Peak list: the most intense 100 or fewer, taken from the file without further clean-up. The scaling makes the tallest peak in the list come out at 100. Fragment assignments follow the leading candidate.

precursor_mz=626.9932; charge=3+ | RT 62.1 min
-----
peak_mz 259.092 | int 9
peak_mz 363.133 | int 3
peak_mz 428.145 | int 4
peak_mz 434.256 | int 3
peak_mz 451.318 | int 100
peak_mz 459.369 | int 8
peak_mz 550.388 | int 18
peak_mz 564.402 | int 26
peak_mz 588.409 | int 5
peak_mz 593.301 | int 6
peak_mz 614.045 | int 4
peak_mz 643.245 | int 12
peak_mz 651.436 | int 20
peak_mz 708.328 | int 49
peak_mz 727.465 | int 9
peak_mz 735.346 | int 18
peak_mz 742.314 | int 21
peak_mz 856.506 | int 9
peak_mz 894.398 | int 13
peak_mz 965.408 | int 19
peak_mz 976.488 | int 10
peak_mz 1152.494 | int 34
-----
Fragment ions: 451.32 -> y1 +K[TMTpro], 564.40 -> y2 +I, 727.47 -> y3 +Y, 856.51 -> y4 +E, 593.30 -> b3 +[TMTpro]-C[Carbamidomethyl]GA, 708.33 -> b4 +D, 894.40 -> b5 +W, 1152.49 -> b7 +EE, 259.09 -> internal-EE
Candidates, best first:
- [TMTpro]-C[Carbamidomethyl]GADWEEYIK[TMTpro] (confidence 90%)
PTMs: a TMTpro tag on the N-terminus, carbamidomethylation on C1 and a TMTpro tag on K10
Molecular formula: C72[13C]14H129N15[15N]4O25S
Calculated mass: 1877.9479 Da
Explained intensity: 64%
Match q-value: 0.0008
Protein's organism: Homo sapiens
Order not fixed by the main ion series: C1-A3

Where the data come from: The sample was obtained from Homo sapiens. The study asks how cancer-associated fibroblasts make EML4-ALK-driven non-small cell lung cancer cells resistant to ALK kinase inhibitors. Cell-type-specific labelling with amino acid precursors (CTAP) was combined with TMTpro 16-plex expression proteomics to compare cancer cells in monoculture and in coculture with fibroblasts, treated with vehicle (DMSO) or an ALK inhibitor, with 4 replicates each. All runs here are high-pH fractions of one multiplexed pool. Conditions of this sample: run type: fraction series; extract: whole proteome (no phospho-enrichment); tmt channels: vehicle (DMSO) or ALK inhibitor (AL1), monoculture or coculture with fibroblasts, 4 replicates each; fraction: 11. Peptides were generated by digestion with trypsin. Analysis was carried out on Q Exactive.